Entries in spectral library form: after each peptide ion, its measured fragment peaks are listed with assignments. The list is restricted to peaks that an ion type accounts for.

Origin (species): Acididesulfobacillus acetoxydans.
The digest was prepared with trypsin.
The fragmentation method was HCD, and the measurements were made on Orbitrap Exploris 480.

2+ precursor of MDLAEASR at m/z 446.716
102.055	9	immonium E
104.053	50	immonium M
112.087	15	immonium R-NH3
157.109	4	y(1)-H2O
158.094	4	y(1)-NH3
175.120	69	y(1)
219.081	17	a(2)
245.124	3	y(2)-NH3
247.076	50	b(2)
262.153	3	y(2)
333.189	17	y(3)
360.160	20	b(3)
444.226	3	y(4)-H2O
462.234	46	y(4)
533.271	80	y(5)
646.355	66	y(6)
743.373	6	y(7)-H2O
761.383	100	y(7)
Certainty: 99%

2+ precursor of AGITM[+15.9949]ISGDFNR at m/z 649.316
101.072	51	a(2)
120.081	100	immonium F
129.067	12	b(2)
175.120	45	y(1)
436.233	9	y(3)
490.233	13	b(5)
585.303	31	b(6)-H2O
695.315	62	y(6)
808.399	44	y(7)
891.440	11	y(8)-CH4SO
955.429	16	y(8)
1056.488	14	y(9)
Certainty: 99%

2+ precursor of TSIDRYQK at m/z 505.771
101.072	6	immonium Q
129.103	39	y(1)-H2O
130.087	23	y(1)-NH3
136.076	3	immonium Y
147.114	36	y(1)
161.093	63	a(2)
171.078	5	b(2)-H2O
173.129	12	int(SI-CO)
189.088	51	b(2)
201.124	3	int(SI)
257.162	7	y(2)-H2O
258.146	9	y(2)-NH3
275.172	3	y(2)
284.163	9	b(3)-H2O
297.672	3	y(4)++
316.151	3	int(SID)
346.180	3	y(5)-H2O++
385.223	2	int(IDR)
403.212	3	y(6)-NH3++
411.729	30	y(6)++
417.202	6	b(4)
438.235	5	y(3)
446.240	3	y(7)-H2O++
446.735	7	y(7)-NH3++
448.230	2	int(RYQ)
455.246	61	y(7)++
496.765	24	p-H2O++
497.261	25	p-NH3++
563.263	3	int(DRYQ)
573.302	15	b(5)
577.316	6	y(4)-NH3
594.340	24	y(4)
691.356	9	y(5)-H2O
692.341	28	y(5)-NH3
708.373	9	a(6)
709.367	78	y(5)
736.368	19	b(6)
804.439	8	y(6)-H2O
805.428	21	y(6)-NH3
822.452	100	y(6)
836.433	13	a(7)
846.419	3	b(7)-H2O
864.427	40	b(7)
891.481	7	y(7)-H2O
892.464	14	y(7)-NH3
909.484	46	y(7)
Certainty: 99%

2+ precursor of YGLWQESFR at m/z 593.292
102.055	55	immonium E
120.081	42	immonium F
136.076	73	immonium Y
158.094	9	y(1)-NH3
159.093	40	immonium W
175.120	53	y(1)
193.097	9	a(2)
221.093	34	b(2)
334.177	58	b(3)
409.223	25	y(3)
538.267	36	y(4)
648.320	9	b(5)
649.305	17	y(5)-NH3
666.322	85	y(5)
852.408	100	y(6)
965.500	15	y(7)
1022.503	38	y(8)
Certainty: 99%

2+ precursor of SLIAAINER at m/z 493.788
173.130	58	a(2)
175.120	10	y(1)
201.124	33	b(2)
314.210	11	b(3)
418.208	9	y(3)
531.289	16	y(4)
602.329	57	y(5)
673.366	100	y(6)
786.450	51	y(7)
Certainty: 99%